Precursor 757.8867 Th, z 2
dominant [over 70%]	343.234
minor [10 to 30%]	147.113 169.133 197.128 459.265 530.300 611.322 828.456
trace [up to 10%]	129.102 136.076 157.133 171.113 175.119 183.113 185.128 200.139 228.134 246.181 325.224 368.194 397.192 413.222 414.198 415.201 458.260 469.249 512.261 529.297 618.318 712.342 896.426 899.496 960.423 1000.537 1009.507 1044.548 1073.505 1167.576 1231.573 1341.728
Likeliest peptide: VALSALTM[+15.9949]AEW[+3.9949]FR
Chance of being right: 40%
Alternatives: something else, probability 60%
Assigned peaks: 171.113 [b2], 175.119 [y1], 512.261 [y3], 712.342 [y5], 896.426 [y7-64], 960.423 [y7], 1009.507 [y8-64], 1073.505 [y8], 1167.576 [y10-64], 1231.573 [y10]

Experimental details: Organism of origin: Mycobacterium tuberculosis H37Rv. Peptides were generated by digestion with trypsin. Spectra from Orbitrap Eclipse.